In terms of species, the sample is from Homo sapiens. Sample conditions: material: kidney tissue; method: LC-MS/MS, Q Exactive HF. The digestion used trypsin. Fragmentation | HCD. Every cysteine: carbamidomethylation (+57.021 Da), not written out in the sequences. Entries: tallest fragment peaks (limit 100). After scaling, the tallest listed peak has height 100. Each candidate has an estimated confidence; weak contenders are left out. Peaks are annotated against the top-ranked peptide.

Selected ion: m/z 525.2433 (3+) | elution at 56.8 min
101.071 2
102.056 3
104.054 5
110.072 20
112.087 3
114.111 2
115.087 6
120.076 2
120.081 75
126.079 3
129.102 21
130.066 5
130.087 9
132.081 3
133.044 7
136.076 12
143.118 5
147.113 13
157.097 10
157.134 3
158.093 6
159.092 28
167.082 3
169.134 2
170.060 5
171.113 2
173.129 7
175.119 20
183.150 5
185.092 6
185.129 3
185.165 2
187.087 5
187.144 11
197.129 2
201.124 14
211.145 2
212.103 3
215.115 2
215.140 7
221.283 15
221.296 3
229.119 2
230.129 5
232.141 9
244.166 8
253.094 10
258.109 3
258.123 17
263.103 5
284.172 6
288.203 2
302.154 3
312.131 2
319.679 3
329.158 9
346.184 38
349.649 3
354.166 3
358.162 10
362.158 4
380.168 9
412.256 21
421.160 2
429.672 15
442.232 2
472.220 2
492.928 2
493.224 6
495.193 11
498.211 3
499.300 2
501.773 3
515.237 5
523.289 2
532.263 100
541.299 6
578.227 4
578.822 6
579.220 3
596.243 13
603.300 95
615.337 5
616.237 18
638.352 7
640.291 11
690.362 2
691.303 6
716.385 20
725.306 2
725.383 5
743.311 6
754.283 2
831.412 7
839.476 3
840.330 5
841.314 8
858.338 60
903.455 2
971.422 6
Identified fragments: 175.119 is y(1); 232.141 is y(2); 346.184 is y(3); 532.263 is y(4); 603.300 is y(5); 302.154 is y(5)++; 716.385 is y(6); 831.412 is y(7); 380.168 is b(3); 495.193 is b(4); 596.243 is b(5); 743.311 is b(6); 858.338 is b(7); 429.672 is b(7)++; 971.422 is b(8); 158.093 is y(1)-NH3; 329.158 is y(3)-NH3; 515.237 is y(4)-NH3; 258.123 is y(4)-NH3++; 362.158 is b(3)-H2O; 578.227 is b(5)-H2O; 579.220 is b(5)-NH3; 725.306 is b(6)-H2O; 840.330 is b(7)-H2O; 841.314 is b(7)-NH3; 421.160 is b(7)-NH3++; 691.303 is b(12)-H2O++; 215.115 is a(2); 157.134 is internal-IA-CO; 185.129 is internal-IA; 201.124 is internal-DI-CO; 229.119 is internal-DI; 253.094 is internal-HD; 263.103 is internal-FD; 101.071 is immonium Q; 110.072 is immonium H; 112.087 is immonium R-NH3; 120.081 is immonium F; 159.092 is immonium W
Sequences that fit:
1) NQHDTFDIAWNGR (confidence 99%)
Elemental formula: C68H96N22O22; Calculated monoisotopic mass: 1572.7070 Da; Precursor mass error: +0.7 ppm; Intensity explained: 65%; Bond coverage: 10 of 12; Precursor neutral mass: 1572.708 Da
Further peaks fit a co-eluting peptide: QELAVFCSPEPPAK/3 at m/z 524.93, with 147.113 is y(1); 258.109 is b(2); 412.256 is y(4); 442.232 is b(4); 541.299 is b(5); 638.352 is y(6); 725.383 is y(7)